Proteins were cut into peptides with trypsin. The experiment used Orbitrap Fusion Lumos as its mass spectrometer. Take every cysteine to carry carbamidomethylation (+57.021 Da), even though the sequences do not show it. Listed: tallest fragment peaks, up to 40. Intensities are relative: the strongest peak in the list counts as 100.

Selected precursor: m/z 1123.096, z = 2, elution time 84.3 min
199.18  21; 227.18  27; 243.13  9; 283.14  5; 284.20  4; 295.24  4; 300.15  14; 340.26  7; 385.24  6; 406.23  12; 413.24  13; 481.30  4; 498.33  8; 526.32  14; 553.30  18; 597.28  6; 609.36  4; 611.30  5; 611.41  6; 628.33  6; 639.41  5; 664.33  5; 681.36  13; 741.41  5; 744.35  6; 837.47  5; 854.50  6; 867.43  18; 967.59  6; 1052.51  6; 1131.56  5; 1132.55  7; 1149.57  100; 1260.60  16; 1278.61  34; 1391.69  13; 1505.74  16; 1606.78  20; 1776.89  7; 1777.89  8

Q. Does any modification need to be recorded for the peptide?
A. No.

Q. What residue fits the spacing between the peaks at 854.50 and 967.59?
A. Gap 113.09: leucine or isoleucine (L/I), residue mass 113.08.

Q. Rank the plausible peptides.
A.
- LILEGLTNIEPGQWQFGTTK: 0.99

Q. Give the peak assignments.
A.
406.23 → y4+
553.30 → y5+ +F
681.36 → y6+ +Q
867.43 → y7+ +W
1052.51 → y9+ +GQ
1149.57 → y10+ +P
1278.61 → y11+ +E
1391.69 → y12+ +I
1505.74 → y13+ +N
1606.78 → y14+ +T
1776.89 → y16+ +GL
227.18 → b2+ +LI
340.26 → b3+ +L
526.32 → b5+ +EG
639.41 → b6+ +L
854.50 → b8+ +TN
967.59 → b9+ +I
664.33 → y6-NH3+
1131.56 → y10-H2O+
1132.55 → y10-NH3+
1260.60 → y11-H2O+
837.47 → b8-NH3+
199.18 → a2+
498.33 → a5+
611.41 → a6+
243.13 → internal LE
283.14 → internal PGQ
300.15 → internal LEG
413.24 → internal ILEG
597.28 → internal PGQWQ
744.35 → internal PGQWQF
1777.89 → y16+ iso1

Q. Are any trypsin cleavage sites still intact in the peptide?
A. No site was missed.

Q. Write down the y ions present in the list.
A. y4, y5, y6, y7, y9, y10, y11, y12, y13, y14 and y16.